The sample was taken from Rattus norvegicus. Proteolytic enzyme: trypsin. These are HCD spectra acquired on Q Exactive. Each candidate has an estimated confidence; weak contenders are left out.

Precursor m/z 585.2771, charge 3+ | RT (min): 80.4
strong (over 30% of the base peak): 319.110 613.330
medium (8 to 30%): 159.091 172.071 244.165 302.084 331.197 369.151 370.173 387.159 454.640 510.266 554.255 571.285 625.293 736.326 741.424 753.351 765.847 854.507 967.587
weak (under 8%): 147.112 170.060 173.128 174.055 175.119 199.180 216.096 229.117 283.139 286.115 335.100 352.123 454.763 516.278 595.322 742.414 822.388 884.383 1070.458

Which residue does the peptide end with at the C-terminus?
Residue: arginine (R).

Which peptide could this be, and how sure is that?
QQSQVLDAMQDSFTR
Confidence: 0.99

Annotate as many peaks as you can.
{"y_1": 175.119, "y_4": 510.266, "b_5-NH3": 554.255, "b_5": 571.285, "y_5": 625.293, "y_6-NH3": 736.326, "y_6": 753.351, "y_7": 884.383, "y_9": 1070.458}

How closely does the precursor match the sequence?
The calculated m/z comes out at 585.2773, for an error of -0.4 ppm.

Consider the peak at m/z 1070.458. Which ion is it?
m/z 1070.458: y_9, the last 9 residues (DAMQDSFTR), charge 1+.

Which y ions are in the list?
y1, y4, y5, y6, y7 and y9.